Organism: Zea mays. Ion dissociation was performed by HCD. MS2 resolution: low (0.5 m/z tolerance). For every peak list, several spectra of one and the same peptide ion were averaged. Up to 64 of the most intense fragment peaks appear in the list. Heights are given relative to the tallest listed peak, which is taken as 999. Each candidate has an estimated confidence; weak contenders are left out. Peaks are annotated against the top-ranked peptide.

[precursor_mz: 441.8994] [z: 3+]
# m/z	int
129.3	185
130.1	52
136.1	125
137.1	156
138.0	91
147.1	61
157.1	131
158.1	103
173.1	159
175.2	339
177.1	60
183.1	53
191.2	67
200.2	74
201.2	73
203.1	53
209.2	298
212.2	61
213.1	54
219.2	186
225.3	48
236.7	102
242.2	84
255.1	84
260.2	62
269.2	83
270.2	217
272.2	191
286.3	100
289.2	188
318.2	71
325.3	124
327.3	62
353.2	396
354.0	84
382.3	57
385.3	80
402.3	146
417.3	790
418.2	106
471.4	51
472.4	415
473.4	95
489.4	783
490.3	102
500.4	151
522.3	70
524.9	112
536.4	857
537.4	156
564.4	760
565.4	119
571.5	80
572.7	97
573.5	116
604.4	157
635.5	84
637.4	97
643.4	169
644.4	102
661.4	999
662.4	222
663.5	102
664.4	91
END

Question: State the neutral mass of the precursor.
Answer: The m/z less the proton mass (1.00728), all multiplied by 3, is 1322.676 Da.

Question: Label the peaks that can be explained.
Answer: 175.2 y1; 289.2 y2; 402.3 y3; 489.4 y4; 604.4 y5; 661.4 y6; 270.2 b2; 417.3 b3; 209.2 b3²⁺; 564.4 b4; 272.2 y2-NH3; 385.3 y3-NH3; 471.4 y4-H2O; 242.2 a2; 490.3 y4 iso1; 565.4 b4 iso1; 662.4 y6 iso1

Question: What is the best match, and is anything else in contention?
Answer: RLM[+15.9949]FVGDSLNR
Conf.: 99%